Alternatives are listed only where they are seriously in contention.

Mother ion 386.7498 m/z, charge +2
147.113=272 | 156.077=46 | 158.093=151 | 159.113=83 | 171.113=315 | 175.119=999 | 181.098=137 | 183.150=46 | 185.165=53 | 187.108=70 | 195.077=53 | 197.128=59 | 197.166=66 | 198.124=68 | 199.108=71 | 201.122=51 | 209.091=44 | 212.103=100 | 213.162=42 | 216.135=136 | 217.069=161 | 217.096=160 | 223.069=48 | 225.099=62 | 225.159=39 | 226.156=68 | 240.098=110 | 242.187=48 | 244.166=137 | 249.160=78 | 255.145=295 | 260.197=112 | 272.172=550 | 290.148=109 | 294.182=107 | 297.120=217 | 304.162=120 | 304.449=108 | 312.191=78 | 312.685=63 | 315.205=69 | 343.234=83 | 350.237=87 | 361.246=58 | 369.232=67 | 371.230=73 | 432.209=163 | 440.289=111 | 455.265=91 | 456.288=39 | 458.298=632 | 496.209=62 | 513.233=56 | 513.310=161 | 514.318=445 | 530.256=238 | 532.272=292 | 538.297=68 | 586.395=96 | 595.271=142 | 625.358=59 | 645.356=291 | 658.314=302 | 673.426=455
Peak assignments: y1 = 147.113, a2 = 159.113, b2 = 187.108, y2-H2O = 242.187, y2 = 260.197, int PTL-H2O = 294.182, int PTL = 312.191, b3 = 315.205, y3-H2O = 343.234, y3 = 361.246, y4-H2O = 440.289, y4 = 458.298, b5 = 513.310, y5 = 586.395, y6 = 673.426
ID: VSKPTLK
ID confidence: 99%
Lower-ranked matches: nothing close
Molecular formula: C35H65N9O10
Theoretical neutral mass: 771.4854 Da
Precursor error: -0.5 ppm
Share of listed intensity explained: 25%
Bonds covered: 6 of 6
Protein match: Acetyl-CoA acetyltransferase, mitochondrial (ACAT1, P24752)
Position in protein: 34-40
Specificity: one end was not made by the enzyme

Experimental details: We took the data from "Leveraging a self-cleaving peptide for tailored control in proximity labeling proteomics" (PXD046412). Species: Homo sapiens. Conditions of this sample: material: cells; extract: streptavidin pull-down of biotinylated proteins. Protease used: trypsin. For these measurements the instrument was Q Exactive HF. The software merged each recognised isotope cluster into one peak at charge 1.